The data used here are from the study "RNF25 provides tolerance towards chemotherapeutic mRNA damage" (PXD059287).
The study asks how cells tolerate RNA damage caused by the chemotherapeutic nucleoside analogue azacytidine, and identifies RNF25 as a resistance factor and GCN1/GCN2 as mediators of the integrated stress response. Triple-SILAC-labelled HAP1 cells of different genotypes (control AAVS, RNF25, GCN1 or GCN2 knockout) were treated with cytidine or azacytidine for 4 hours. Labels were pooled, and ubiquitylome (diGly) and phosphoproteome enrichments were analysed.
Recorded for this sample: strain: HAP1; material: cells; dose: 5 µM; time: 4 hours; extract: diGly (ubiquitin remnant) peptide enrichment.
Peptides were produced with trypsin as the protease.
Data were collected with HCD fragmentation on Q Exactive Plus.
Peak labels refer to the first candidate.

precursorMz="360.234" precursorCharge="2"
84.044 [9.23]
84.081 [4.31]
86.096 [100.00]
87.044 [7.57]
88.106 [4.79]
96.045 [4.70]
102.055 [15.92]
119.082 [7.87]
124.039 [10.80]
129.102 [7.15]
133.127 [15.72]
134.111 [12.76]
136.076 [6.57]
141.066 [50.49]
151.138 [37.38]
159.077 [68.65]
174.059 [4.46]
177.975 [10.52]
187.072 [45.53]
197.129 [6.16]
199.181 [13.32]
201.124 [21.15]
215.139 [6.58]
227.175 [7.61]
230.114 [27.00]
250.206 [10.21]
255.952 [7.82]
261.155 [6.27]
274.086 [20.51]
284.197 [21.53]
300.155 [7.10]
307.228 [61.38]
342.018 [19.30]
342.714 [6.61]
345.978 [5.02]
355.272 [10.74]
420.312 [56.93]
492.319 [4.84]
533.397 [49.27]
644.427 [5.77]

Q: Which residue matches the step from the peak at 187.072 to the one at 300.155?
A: With a residue mass of 113.084, leucine or isoleucine (L/I) matches the gap of 113.083.

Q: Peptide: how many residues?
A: 7 residues.

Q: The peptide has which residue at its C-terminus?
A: Lysine (K)

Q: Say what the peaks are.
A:
| m/z | ion |
|---|---|
| 151.138 | y(1) +K(+4) |
| 250.206 | y(2) +V |
| 307.228 | y(3) +G |
| 420.312 | y(4) +I |
| 533.397 | y(5) +I |
| 187.072 | b(2) +GE |
| 300.155 | b(3) +I |
| 133.127 | y(1)-H2O |
| 134.111 | y(1)-NH3 |
| 644.427 | y(6)-H2O |
| 159.077 | a(2) |
| 199.181 | internal-II-CO |
| 227.175 | internal-II |
| 284.197 | internal-IIG |
| 84.044 | imm. E-H2O |
| 86.096 | imm. L/I |
| 102.055 | imm. E |

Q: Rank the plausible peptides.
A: GEIIGVK(+4) (confidence 99%)

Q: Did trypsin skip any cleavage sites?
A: There are none.

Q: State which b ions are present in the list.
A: b2 and b3.